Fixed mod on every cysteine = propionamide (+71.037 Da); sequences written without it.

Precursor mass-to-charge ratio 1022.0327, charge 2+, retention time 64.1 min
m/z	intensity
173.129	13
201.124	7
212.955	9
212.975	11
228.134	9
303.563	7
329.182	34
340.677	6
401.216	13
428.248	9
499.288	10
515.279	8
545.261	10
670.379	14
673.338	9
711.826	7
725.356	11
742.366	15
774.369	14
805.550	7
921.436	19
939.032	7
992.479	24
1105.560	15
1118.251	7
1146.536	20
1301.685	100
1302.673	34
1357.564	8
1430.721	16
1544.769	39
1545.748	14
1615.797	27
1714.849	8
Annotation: y3 +PER 401.216; y5 +GS 545.261; y6 +Q 673.338; y7 +T 774.369; y8 +F 921.436; y9 +A 992.479; y10 +L 1105.560; y12 +PV 1301.685; y13 +E 1430.721; y14 +N 1544.769; y15 +A 1615.797; y16 +V 1714.849; b2 +SL 201.124; b3 +Q 329.182; b4 +V 428.248; b5 +A 499.288; b7 +NE 742.366; b7-NH3 725.356; a2 173.129; internal QV 228.134
ID: SLQVANEPVLAFTQGSPER, 0.99
PTMs: none | Molecular formula: C89H143N25O30 | Theoretical neutral mass: 2042.0433 Da | Error: +3.7 ppm | Share of listed intensity explained: 71% | Bonds covered: 13 of 18 | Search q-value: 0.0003 | Source protein: Delta-1-pyrroline-5-carboxylate dehydrogenase, mitochondrial (ALDH4A1, A7YWE4) | Peptide ends: one end was not made by the enzyme | Order not fixed by the main ion series: S1-L2, P8-V9, G15-S16, P17-R19

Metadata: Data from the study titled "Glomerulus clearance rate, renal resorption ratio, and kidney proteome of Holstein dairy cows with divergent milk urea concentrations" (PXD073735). The origin of the sample is Bos taurus. The proteins were cleaved with trypsin. Acquisition instrument: Q Exactive HF.